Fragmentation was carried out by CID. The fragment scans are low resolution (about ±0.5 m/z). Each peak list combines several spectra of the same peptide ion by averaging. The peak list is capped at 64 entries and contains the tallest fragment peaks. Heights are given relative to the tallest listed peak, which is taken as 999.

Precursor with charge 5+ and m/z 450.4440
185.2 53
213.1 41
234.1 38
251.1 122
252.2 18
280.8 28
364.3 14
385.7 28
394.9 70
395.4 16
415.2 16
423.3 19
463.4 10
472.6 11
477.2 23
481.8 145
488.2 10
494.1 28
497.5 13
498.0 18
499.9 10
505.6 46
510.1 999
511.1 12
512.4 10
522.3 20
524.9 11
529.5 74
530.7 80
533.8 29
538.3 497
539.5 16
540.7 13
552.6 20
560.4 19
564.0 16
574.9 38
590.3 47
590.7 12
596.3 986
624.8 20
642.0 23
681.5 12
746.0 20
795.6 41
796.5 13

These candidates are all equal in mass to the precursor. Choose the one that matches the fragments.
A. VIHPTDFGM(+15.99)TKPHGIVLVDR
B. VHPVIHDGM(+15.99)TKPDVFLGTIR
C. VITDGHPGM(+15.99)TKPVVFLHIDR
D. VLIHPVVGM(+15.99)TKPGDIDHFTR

Candidate D.

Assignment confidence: very high, 99%
Fragment matches:
a2 185.2
b2 213.1
y6++ 394.9
b9++ 481.8
y9++ 529.5
y14+++ 530.7
b11++ or y16+++ 596.3
y13++ 746.0
y14++ 795.6